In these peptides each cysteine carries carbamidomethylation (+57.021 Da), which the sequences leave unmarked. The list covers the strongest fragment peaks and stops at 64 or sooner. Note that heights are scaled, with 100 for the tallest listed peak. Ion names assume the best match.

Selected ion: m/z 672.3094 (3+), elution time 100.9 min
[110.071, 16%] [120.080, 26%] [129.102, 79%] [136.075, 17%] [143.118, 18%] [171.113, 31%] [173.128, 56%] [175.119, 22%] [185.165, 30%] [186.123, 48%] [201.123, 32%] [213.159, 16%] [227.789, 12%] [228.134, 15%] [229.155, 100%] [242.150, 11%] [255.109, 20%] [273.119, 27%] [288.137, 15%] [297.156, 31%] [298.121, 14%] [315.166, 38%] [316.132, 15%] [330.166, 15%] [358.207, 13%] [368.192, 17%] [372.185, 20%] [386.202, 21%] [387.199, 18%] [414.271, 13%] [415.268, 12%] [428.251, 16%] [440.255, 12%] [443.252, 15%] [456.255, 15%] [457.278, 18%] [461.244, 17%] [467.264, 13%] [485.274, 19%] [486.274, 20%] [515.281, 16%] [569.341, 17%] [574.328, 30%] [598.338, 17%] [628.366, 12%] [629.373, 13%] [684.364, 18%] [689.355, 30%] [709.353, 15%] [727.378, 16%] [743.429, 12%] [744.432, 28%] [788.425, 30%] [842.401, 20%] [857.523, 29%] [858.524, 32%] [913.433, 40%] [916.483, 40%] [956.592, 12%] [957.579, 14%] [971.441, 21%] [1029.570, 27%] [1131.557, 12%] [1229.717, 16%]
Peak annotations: 120.08 Imm-F, 136.08 Imm-Y, 175.12 y1, 456.26 b4, 569.34 b5, 598.34 y4, 684.36 b6, 727.38 y5, 842.40 y6, 913.43 b8, 971.44 y7
Best match: RGEIIDNDMEDEFYLR
Match confidence: near certain, 99%
Chemical formula: C86H131N23O31S | Calculated mass: 2013.9102 Da | Precursor mass error: -1.9 ppm | Explained intensity: 15% | From protein: Beta-catenin-like protein 1 (Ctnnbl1, Q9CWL8) | Stretches of unproven order: R1-I4, N7-D8, F13-L15
Apparently also in the isolation window: LGGSAVISLEGKPL (2+), giving 171.11 b2, 228.13 b3, 229.16 y2, 315.17 b4, 386.20 b5, 414.27 y4, 485.27 b6, 743.43 y7

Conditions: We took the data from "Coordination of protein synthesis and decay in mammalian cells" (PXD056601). The origin of the sample is Mus musculus. Enzyme used for proteolysis: trypsin. Acquired on Orbitrap Exploris 480 with HCD.